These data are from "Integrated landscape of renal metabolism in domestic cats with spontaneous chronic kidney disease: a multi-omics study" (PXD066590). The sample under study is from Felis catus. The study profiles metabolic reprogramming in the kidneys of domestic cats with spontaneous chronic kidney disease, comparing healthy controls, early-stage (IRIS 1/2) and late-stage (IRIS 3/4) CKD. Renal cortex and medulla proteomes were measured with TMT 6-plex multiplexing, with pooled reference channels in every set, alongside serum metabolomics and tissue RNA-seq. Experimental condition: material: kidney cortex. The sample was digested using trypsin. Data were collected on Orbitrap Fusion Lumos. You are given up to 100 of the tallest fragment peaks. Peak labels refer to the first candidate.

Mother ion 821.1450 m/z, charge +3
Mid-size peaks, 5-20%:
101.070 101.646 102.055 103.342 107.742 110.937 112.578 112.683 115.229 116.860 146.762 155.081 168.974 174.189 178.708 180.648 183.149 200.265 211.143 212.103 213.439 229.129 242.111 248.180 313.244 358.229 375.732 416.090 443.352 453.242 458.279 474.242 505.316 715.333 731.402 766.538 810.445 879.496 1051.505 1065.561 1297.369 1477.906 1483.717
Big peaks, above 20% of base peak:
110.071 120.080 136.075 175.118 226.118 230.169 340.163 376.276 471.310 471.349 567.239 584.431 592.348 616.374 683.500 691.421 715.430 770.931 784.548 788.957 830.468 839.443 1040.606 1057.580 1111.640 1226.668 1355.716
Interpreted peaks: {"175.12": "y1 +R", "616.37": "y5", "731.40": "y6 +D", "830.47": "y7 +V", "1040.61": "y9 +PL", "1111.64": "y10 +A", "1226.67": "y11 +D", "1355.72": "y12 +E", "839.44": "y15²⁺ +PPQ", "471.35": "b2 +K(tmt)I", "584.43": "b3 +L", "683.50": "b4 +V", "784.55": "b5 +T", "766.54": "b5-H2O", "443.35": "a2", "567.24": "PPQED internal", "101.07": "immonium Q", "102.06": "immonium E", "230.17": "tag ion"}
Top candidate: K(tmt)ILVTPPQEDAPLVDITNIR, probability 99%
Modifications: a TMT 6/10/11-plex tag on K1
Formula: C108[13C]4H190N27[15N]O33
Calculated mass: 2460.4155 Da
Precursor error: -0.9 ppm
Bonds covered: 12 of 19
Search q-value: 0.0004
From protein: Transketolase (TKT, A0ABI7YVR3)
Location: 346-365
Organism: Felis catus
Order not fixed by the main ion series: K1-I2, P6-Q8, P12-L13, I16-I19